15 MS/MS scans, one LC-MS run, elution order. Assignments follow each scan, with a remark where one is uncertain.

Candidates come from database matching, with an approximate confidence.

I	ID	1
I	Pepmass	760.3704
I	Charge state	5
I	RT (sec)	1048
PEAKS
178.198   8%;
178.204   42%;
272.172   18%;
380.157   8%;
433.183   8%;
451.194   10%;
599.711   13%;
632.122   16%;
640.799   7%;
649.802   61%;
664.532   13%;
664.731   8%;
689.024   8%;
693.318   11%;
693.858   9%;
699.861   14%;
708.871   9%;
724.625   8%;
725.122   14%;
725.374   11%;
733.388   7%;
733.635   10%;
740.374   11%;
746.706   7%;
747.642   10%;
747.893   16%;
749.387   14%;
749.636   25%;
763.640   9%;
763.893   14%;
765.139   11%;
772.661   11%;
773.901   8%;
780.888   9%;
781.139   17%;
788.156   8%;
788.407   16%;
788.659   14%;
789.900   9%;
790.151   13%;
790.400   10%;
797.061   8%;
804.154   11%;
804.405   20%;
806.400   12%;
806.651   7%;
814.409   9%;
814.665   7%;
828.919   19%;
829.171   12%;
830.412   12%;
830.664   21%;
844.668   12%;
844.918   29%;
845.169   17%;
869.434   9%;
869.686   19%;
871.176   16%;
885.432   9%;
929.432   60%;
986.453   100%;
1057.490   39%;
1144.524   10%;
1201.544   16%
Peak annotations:
  986.453 y10
  649.802 y14^2
  929.432 y9
  1057.490 y11
  272.172 y2
  1201.544 y13
  693.318 y15^2
  1144.524 y12
  640.799 y14-18^2
Call: [TMT6plex]-WPSWLRRN[Deamidated]PWAPLSAGFC[Carbamidomethyl]SPGSAGPAGSESEPR (confidence 70%); or [TMT6plex]-WPSWLRRNPWAPLSAGFC[Carbamidomethyl]SPGSAGPAGSESEPR picked at isotope +1 (confidence 20%)

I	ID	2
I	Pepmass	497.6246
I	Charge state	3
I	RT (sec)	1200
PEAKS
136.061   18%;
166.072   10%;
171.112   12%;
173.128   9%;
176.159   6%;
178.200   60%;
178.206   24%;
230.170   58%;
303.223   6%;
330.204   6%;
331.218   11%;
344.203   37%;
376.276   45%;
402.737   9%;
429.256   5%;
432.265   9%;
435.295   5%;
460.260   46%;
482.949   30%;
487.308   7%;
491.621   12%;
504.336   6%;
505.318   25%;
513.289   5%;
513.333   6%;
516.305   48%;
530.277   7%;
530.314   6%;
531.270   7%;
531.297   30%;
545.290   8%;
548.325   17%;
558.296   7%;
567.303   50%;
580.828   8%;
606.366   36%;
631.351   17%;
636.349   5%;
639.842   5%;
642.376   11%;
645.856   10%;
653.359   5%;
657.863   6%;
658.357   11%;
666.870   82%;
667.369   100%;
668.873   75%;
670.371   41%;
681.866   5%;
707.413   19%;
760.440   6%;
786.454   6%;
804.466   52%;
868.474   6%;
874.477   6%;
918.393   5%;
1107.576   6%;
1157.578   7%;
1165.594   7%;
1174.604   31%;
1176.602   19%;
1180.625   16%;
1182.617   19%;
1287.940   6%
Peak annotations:
  230.170 tag ion
  804.466 y5
  516.305 y7^2
  460.260 b2
  376.276 y1
  670.371 b4-17
  344.203 b4^2
  606.366 y3
  531.297 b3
  505.318 y2
  707.413 y4
  491.621 prec-18^3
  331.218 b1
  432.265 a2
  402.737 y5^2
  580.828 y8^2
  487.308 y2-18
  558.296 b8^2
  786.454 y5-18
  868.474 b6-17
  303.223 a1
  513.289 b3-18
Call: [TMT6plex]-TEARPTTEK[TMT6plex] (confidence 99%)

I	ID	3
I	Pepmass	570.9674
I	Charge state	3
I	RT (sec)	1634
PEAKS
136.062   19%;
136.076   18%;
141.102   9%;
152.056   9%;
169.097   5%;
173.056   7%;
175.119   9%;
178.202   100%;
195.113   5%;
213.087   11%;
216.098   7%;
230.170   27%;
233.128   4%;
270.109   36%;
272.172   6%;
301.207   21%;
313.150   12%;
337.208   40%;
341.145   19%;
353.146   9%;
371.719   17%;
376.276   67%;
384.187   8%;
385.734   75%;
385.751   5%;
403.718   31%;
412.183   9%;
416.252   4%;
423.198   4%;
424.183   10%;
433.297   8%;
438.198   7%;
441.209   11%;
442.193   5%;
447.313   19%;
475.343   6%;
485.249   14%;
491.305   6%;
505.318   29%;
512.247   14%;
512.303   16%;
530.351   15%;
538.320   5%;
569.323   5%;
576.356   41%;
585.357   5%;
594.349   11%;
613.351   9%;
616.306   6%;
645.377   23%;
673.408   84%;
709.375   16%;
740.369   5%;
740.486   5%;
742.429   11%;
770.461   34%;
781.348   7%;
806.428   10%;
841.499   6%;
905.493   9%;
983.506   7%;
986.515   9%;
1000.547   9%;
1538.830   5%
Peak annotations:
  673.408 y4
  385.734 y5^2
  376.276 y1
  576.356 y3
  337.208 y4^2
  270.109 b3-17
  770.461 y5
  505.318 y2
  230.170 tag ion
  341.145 APGD internal
  512.247 b6-18
  441.209 b5-18
  412.183 PGDAA internal
  141.102 AP-28 internal
  173.056 GD internal
  781.348 b9-18
  216.098 b2
  841.499 y6
  169.097 AP internal
  195.113 PP internal
  442.193 b5-17
Call: QSATAAPGDAAPPAEK[TMT6plex] (confidence 90%)

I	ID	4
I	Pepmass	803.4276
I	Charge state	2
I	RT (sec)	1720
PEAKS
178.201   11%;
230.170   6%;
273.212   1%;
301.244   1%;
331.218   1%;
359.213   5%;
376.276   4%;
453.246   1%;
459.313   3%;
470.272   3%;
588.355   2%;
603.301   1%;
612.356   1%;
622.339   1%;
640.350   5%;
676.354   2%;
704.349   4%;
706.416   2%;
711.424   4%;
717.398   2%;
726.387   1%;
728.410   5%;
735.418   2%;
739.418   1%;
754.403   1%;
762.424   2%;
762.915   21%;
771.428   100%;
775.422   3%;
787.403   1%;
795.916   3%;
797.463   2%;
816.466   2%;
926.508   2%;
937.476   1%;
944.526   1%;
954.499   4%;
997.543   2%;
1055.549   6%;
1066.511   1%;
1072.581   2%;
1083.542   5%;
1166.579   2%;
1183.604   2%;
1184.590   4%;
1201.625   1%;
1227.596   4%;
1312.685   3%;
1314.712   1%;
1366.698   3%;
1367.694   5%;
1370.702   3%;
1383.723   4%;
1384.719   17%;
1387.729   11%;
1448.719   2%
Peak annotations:
  771.428 prec-64^2
  230.170 tag ion
  1055.549 a9
  1083.542 b9
  376.276 y1
  954.499 b8
  459.313 y2-64
  470.272 b4
  717.398 y4-64
  588.355 y3-64
  1072.581 y7-64
  816.466 y5-64
  926.508 a8
  1166.579 b10-64
  453.246 b4-17
  1201.625 y8-64
  1314.712 y9-64
  937.476 b8-17
  726.387 b6
  944.526 y6-64
  1066.511 b9-17
Call: RALEQQVEEM[Oxidation]K[TMT6plex] (confidence 85%)

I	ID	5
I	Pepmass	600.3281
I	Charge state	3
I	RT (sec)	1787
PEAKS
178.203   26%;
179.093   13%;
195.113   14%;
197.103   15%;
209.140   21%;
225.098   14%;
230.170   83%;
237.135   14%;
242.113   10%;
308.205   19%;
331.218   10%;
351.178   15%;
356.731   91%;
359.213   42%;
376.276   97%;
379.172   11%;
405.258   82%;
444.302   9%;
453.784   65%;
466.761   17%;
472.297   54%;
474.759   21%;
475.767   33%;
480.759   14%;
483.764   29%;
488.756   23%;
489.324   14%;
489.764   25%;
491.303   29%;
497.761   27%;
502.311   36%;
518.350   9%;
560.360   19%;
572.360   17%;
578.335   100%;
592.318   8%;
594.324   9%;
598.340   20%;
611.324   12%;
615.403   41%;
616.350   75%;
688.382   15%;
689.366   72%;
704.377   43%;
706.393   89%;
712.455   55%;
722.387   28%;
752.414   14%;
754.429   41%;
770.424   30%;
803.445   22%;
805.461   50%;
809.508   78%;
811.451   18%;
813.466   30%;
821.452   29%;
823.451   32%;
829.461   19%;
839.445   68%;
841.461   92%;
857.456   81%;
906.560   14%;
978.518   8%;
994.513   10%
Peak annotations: none
Call: not identified

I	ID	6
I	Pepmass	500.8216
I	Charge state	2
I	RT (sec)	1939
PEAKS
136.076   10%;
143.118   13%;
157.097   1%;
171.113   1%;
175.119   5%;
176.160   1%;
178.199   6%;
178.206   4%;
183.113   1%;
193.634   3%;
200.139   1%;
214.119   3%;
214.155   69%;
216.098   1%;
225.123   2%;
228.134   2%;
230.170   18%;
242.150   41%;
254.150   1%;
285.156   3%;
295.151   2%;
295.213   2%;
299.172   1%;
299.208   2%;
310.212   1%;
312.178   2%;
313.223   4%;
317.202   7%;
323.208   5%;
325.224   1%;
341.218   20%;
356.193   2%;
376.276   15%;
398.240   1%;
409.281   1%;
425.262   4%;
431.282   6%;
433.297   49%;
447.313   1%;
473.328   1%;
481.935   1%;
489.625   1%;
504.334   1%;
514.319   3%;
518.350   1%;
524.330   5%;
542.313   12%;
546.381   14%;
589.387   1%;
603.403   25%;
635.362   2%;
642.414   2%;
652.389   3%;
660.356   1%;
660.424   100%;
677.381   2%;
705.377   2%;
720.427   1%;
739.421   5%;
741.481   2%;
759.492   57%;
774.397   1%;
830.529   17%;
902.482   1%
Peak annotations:
  660.424 y4
  433.297 y2
  341.218 b3
  230.170 tag ion
  376.276 y1
  546.381 y3
  323.208 b3-18
  313.223 a3
  285.156 NLG internal
  642.414 y4-18
  228.134 b2
  200.139 a2
  398.240 INLG internal
Call: NLINLGK[TMT6plex] (confidence 95%)

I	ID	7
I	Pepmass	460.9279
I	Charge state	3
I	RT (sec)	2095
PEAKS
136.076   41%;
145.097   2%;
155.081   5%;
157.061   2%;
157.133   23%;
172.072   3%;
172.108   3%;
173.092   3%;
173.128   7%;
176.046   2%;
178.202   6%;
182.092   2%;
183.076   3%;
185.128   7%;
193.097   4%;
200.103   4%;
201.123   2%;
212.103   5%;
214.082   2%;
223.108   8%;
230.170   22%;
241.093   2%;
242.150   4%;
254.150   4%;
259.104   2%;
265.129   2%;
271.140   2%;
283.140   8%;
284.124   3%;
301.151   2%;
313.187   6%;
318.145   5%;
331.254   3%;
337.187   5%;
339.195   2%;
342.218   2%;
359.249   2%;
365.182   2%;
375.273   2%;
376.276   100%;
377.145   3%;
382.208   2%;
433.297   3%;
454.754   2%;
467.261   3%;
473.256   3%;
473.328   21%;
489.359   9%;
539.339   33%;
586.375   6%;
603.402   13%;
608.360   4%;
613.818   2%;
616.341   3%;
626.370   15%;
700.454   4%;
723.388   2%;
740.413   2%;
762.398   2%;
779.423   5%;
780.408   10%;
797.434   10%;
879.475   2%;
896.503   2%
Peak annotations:
  376.276 y1
  136.076 Y immonium
  539.339 y2
  157.133 a2
  230.170 tag ion
  626.370 y3
  797.434 y5
  780.408 y5-17
  283.140 QAT-18 internal
  173.128 TV-28 internal
  185.128 b2
  313.187 b3
  155.081 AT-18 internal
  779.423 y5-18
  200.103 QA internal
  242.150 LQ internal
  608.360 y3-18
  173.092 AT internal
  467.261 b5-18
  172.108 QA-28 internal
  172.072 GN internal
  359.249 y1-17
  201.123 TV internal
  723.388 y4-17
  740.413 y4
  879.475 y6-17
  301.151 QAT internal
  145.097 AT-28 internal
  241.093 GNS-18 internal
  896.503 y6
  259.104 GNS internal
  271.140 VGN internal
Call: ALQATVGNSYK[TMT6plex] (confidence 99%)

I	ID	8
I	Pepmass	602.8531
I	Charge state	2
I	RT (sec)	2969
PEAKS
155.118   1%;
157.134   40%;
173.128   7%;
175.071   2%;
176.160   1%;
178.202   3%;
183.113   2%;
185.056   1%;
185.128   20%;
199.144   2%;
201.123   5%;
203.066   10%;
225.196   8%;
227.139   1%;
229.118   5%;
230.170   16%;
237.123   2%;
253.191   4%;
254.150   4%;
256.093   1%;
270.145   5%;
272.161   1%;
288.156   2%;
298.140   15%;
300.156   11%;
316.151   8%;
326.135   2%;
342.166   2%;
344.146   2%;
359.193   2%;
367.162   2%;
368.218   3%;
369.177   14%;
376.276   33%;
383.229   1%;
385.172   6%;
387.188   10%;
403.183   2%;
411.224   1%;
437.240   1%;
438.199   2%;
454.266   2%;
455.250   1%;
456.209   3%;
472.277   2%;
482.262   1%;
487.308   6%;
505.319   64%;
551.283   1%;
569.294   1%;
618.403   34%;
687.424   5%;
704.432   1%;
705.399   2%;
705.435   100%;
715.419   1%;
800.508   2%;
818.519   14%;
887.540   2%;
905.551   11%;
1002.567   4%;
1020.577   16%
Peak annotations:
  705.435 y4
  505.319 y2
  157.134 a2
  618.403 y3
  376.276 y1
  185.128 b2
  1020.577 y7
  230.170 tag ion
  298.140 IDS-18 internal
  369.177 b4-18
  818.519 y5
  300.156 b3
  905.551 y6
  387.188 b4
  203.066 DS internal
  316.151 IDS internal
  173.128 SL-28 internal
  487.308 y2-18
  687.424 y4-18
  270.145 SLS-18 internal
  229.118 ID internal
  201.123 SL internal
  1002.567 y7-18
  288.156 SLS internal
  403.183 DSLS internal
  800.508 y5-18
  359.193 a4
  183.113 SL-18 internal
  175.071 DS-28 internal
  887.540 y6-18
  272.161 a3
  482.262 b5-18
  185.056 DS-18 internal
  569.294 b6-18
Call: AIDSLSIEK[TMT6plex] (confidence 99%)

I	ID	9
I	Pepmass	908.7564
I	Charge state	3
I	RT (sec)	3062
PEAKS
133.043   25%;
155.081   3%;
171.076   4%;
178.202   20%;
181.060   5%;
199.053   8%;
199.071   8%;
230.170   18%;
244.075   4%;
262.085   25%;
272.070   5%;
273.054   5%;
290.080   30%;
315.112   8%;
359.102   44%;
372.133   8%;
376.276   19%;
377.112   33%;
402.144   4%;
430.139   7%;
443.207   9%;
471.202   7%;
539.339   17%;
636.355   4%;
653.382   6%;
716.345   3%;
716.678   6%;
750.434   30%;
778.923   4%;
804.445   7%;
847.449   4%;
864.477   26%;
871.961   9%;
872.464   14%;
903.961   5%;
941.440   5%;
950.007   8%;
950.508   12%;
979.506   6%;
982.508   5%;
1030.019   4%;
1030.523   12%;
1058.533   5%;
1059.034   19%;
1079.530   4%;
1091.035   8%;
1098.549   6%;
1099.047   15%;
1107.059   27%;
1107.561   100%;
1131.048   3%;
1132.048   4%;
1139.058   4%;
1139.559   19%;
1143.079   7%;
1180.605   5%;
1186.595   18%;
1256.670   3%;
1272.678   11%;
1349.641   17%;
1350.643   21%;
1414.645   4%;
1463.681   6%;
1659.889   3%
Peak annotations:
  359.102 b3-18
  377.112 b3
  290.080 b2
  750.434 y4
  1107.059 y17-64^2
  864.477 y5
  262.085 a2
  133.043 a1
  376.276 y1
  230.170 tag ion
  539.339 y2
  872.464 y12-64^2 13C
  1272.678 y9-64
  871.961 y12-64^2
  372.133 PGC[Carbamidomethyl]G internal
  315.112 PGC[Carbamidomethyl] internal
  471.202 PGC[Carbamidomethyl]GV internal
  430.139 b4-18
  653.382 y3
  979.506 y6
  272.070 b2-18
  903.961 y12^2
  636.355 y3-17
  1139.058 y17^2
  847.449 y5-17
Call: C[Carbamidomethyl]ESAPGC[Carbamidomethyl]GVWQRPM[Oxidation]IDNPNYK[TMT6plex] (confidence 90%)

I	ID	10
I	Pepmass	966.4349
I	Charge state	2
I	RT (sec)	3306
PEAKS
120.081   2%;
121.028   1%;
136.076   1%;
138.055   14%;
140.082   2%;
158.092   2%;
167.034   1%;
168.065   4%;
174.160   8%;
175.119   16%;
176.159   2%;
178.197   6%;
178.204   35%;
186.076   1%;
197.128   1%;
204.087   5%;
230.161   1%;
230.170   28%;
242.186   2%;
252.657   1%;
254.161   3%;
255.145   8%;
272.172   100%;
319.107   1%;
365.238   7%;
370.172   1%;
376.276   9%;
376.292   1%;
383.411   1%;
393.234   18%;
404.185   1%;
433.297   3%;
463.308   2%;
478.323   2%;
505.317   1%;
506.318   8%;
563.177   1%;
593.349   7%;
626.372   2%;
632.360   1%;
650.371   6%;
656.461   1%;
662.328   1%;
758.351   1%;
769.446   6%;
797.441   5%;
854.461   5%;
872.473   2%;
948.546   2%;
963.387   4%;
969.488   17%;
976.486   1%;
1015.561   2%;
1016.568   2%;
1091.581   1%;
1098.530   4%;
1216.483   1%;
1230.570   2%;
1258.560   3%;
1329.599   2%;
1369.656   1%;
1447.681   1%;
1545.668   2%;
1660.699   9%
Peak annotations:
  272.172 y2
  230.170 tag ion
  393.234 b1
  969.488 b7
  175.119 y1
  1660.699 b13
  255.145 y2-17
  506.318 b2
  365.238 a1
  593.349 b3
  650.371 b4
  769.446 a5
  797.441 b5
  854.461 b6
  963.387 y8
  1098.530 b8
  254.161 y2-18
  1258.560 b9
  158.092 y1-17
  120.081 F immonium
  478.323 a2
  1545.668 b12
  1230.570 a9
  1329.599 b10
  632.360 b4-18
  136.076 Y immonium
  319.107 C[Carbamidomethyl]AS internal
  370.172 y3-17
Call: [TMT6plex]-YISGFGN[Deamidated]EC[Carbamidomethyl]ASEDPR (confidence 99%)

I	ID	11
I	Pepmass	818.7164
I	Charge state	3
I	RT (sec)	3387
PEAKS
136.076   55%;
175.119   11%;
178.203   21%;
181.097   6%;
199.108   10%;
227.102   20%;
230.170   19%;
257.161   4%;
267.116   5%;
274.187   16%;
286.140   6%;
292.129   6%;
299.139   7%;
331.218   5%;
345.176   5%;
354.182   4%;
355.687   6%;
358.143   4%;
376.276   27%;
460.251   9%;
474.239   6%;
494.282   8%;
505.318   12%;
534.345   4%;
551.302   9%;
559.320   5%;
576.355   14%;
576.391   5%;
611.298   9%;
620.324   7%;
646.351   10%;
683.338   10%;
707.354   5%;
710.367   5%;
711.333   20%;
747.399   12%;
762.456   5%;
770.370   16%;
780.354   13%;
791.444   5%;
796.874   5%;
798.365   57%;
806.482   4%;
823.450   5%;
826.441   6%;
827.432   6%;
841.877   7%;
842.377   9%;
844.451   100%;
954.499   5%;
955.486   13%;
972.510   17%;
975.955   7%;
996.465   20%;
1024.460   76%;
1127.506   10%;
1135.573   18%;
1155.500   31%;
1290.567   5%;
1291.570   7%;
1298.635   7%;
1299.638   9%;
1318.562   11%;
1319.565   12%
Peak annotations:
  844.451 y8
  1024.460 b7
  798.365 b5
  136.076 Y immonium
  1155.500 b8
  996.465 a7
  711.333 b4
  227.102 PE internal
  230.170 tag ion
  1135.573 y10
  972.510 y9
  770.370 a5
  274.187 y2
  955.486 y9-17
  780.354 b5-18
  747.399 y7
  1319.565 b9 13C
  1318.562 b9
  175.119 y1
  646.351 y6
  683.338 a4
  1127.506 a8
  199.108 PT internal
  551.302 b3
  460.251 y4
  1299.638 y11 13C
  494.282 b2
  1298.635 y11
  1291.570 a9 13C
  826.441 y8-18
  292.129 YQ internal
  827.432 y8-17
  286.140 PTS internal
  181.097 PT-18 internal
  331.218 b1
  1290.567 a9
  345.176 TSVG internal
  954.499 y9-18
  559.320 y5
  257.161 y2-17
  358.143 PEM internal
Call: [TMT6plex]-TYGC[Carbamidomethyl]SPEMYYQPTSVGEVR picked at isotope +1 (confidence 99%)

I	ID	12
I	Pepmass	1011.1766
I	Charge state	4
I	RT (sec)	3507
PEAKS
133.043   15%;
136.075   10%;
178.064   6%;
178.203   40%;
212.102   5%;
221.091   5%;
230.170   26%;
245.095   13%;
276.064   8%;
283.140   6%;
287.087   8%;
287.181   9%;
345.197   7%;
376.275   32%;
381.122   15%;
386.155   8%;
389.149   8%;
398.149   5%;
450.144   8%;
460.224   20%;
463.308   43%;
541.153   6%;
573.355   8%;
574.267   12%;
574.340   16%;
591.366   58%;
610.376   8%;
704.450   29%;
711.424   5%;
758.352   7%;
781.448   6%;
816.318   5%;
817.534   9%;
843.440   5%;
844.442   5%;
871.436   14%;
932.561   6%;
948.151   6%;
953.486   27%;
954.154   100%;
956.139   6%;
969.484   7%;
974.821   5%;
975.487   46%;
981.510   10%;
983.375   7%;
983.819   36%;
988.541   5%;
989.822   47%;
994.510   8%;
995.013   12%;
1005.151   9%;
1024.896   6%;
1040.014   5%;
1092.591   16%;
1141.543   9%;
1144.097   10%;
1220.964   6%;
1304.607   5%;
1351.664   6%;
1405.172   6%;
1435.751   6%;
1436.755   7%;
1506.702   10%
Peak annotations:
  591.366 y3
  463.308 y2
  376.275 y1
  704.450 y4
  230.170 tag ion
  574.340 y3-17
  1092.591 y7
  381.122 b3
  133.043 C(cam) immonium
  136.075 Y immonium
  817.534 y5
  287.181 y3-18^2
  389.149 C[Carbamidomethyl]DL internal
  573.355 y3-18
  932.561 y6
  541.153 b4
  283.140 PNA internal
  221.091 b2
Call: YGC[Carbamidomethyl]C[Carbamidomethyl]PM[Oxidation]PNAIC[Carbamidomethyl]C[Carbamidomethyl]SDHLHC[Carbamidomethyl]C[Carbamidomethyl]PQDTVC[Carbamidomethyl]DLIQSK[TMT6plex] (confidence 75%)

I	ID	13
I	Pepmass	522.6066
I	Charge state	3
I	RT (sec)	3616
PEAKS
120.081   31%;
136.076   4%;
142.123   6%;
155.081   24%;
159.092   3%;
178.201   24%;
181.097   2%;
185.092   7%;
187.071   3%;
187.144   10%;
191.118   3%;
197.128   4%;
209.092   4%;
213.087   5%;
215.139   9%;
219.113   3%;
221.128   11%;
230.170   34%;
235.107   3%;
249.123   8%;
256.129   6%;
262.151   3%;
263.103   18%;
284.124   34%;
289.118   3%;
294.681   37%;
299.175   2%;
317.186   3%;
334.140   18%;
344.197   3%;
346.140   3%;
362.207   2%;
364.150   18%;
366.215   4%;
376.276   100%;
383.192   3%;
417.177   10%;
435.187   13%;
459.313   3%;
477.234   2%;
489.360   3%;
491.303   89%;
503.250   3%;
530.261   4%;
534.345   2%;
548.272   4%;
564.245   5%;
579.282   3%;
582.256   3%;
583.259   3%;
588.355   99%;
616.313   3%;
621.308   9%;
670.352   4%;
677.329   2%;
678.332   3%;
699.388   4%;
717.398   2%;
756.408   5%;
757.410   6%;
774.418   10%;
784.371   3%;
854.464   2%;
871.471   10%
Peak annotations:
  376.276 y1
  588.355 y3
  491.303 y2
  294.681 y3^2
  230.170 tag ion
  284.124 PGE internal
  120.081 F immonium
  155.081 PG internal
  263.103 FD internal
  334.140 FDA internal
  364.150 TFD internal
  435.187 TFDA internal
  221.128 TF-28 internal
  187.144 a2
  871.471 y6
  774.418 y5
  215.139 b2
  249.123 TF internal
  185.092 PD-28 internal
  756.408 y5-18
  213.087 PD internal
  197.128 b2-18
  699.388 y4-18
  530.261 b5-18
  548.272 b5
  346.140 TFD-18 internal
  187.071 DA internal
  219.113 AF internal
  344.197 b3-18
  235.107 FD-28 internal
  191.118 AF-28 internal
  477.234 b4
  362.207 b3
  677.329 b6-18
  717.398 y4
Call: ITFDAFPGEPDK[TMT6plex] (confidence 99%)

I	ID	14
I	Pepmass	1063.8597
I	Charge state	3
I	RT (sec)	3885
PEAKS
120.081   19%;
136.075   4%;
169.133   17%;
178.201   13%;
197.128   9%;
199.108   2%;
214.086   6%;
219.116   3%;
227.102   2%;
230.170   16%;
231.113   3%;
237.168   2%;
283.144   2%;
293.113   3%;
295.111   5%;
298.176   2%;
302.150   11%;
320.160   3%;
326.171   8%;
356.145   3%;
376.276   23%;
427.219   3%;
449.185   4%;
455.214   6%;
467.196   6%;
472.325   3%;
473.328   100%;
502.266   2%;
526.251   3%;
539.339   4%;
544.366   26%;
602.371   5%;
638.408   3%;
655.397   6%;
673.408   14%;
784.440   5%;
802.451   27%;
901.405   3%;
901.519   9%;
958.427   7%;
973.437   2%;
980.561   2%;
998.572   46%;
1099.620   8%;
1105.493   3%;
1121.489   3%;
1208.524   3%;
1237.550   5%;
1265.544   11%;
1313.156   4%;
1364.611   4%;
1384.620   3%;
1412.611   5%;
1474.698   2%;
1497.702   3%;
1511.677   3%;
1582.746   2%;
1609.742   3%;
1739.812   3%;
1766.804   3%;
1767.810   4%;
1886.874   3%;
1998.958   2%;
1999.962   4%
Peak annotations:
  473.328 y2
  998.572 y7
  802.451 y5
  544.366 y3
  376.276 y1
  120.081 F immonium
  169.133 PV-28 internal
  230.170 tag ion
  673.408 y4
  302.150 b3-18
  197.128 PV internal
  901.519 y6
  1099.620 y8
  326.171 PVE internal
  455.214 PVEE internal
  467.196 b4
  655.397 y4-18
  295.111 FM[Oxidation] internal
  784.440 y5-18
  449.185 b4-18
  1767.810 b16-64 13C
  136.075 Y immonium
  293.113 EY internal
  427.219 TPVE internal
  1766.804 b16-64
  526.251 PVEEA internal
  356.145 PEE internal
  320.160 b3
  1474.698 b14-64
  980.561 y7-18
  199.108 TP internal
  237.168 y2^2
  227.102 PE internal
  502.266 b5-64
  298.176 TPV internal
Call: ATFM[Oxidation]VGSYGPRPEEYEFLTPVEEAPK[TMT6plex] (confidence 90%)

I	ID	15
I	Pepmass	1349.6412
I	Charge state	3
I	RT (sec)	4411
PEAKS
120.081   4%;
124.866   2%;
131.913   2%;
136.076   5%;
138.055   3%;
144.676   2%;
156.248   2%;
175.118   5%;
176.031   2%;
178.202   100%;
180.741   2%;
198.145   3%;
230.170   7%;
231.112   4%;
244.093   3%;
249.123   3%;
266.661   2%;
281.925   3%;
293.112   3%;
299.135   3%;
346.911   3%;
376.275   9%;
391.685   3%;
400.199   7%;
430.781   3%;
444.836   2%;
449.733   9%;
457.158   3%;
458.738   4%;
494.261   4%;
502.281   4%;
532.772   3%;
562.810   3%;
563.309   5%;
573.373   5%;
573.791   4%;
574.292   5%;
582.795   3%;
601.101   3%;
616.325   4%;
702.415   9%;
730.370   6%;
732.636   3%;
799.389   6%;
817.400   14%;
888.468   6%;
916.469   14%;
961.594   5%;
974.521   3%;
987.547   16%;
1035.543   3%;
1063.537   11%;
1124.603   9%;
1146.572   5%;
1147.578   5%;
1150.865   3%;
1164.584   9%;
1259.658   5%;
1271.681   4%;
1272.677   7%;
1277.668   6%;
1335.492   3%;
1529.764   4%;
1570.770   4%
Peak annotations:
  987.547 y9
  817.400 b6
  916.469 b7
  1063.537 b8
  702.415 y6
  1164.584 b9
  1124.603 y10
  230.170 tag ion
  1272.677 y11 13C
  1277.668 b10
  888.468 a7
  799.389 b6-18
  730.370 b5
  563.309 y10^2 13C
  1146.572 b9-18
  1147.578 b9-18 13C
  136.076 Y immonium
  1259.658 b10-18
  573.373 y5
  175.118 y1
  120.081 F immonium
  1271.681 y11
  616.325 b4
  502.281 b3
  1529.764 y13
  1035.543 a8
  562.810 y10^2
Call: [TMT6plex]-SGQNNSVFTLYELTSGEDTEDEEFHGLDEATLLR picked at isotope +1 (confidence 90%)

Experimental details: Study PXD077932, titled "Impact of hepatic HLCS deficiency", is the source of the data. The analysed material came from Mus musculus. Recorded for this sample: run type: fraction series; material: liver; genotype: Hlcs floxed; time: 24 h fasted; tmt mix: eGFP-injected control and iCre-injected Hlcs liver knockout; fraction: 17. Protease used: trypsin. Measured on Orbitrap Fusion Lumos (HCD).